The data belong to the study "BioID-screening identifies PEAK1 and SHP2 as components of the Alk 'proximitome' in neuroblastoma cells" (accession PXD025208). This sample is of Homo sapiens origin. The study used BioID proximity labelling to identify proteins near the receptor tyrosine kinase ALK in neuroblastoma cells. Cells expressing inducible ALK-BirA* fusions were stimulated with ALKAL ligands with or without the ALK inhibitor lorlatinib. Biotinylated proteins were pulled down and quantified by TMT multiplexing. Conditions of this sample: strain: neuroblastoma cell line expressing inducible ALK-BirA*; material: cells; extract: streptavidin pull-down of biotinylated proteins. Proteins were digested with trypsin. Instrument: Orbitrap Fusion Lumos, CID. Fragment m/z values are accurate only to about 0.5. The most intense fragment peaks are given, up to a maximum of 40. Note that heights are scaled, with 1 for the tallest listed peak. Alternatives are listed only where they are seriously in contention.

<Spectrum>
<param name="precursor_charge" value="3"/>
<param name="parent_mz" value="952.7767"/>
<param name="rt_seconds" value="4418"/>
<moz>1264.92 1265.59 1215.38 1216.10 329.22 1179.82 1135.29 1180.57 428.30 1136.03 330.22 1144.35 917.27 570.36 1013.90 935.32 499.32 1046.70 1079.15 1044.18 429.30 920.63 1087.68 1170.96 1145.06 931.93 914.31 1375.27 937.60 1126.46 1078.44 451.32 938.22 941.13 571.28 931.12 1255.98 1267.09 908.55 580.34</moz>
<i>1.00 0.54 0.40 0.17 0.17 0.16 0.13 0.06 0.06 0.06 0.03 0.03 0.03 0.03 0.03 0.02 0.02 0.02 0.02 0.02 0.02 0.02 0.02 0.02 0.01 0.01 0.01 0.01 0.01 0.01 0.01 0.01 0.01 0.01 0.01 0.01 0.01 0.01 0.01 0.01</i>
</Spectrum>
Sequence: (+304.21)-IMEETSGMEEEEEEESIAAVPGR (90%)
Mods: a TMTpro tag on the N-terminus | Chemical formula: C111[13C]7H191N27[15N]2O48S2 | Calculated monoisotopic mass: 2855.3013 Da | Intensity explained: 62% | Backbone bonds with an ion: 4 of 22 | Neutral mass: 2855.308 Da
Annotated peaks: y3 at 329.22, y4 at 428.30, y5 at 499.32, y6 at 570.36, b17^2 at 1144.35, b18^2 at 1179.82, b19^2 at 1215.38, b20^2 at 1264.92, b17-H2O^2 at 1135.29, y4+i at 429.30, y6+i at 571.28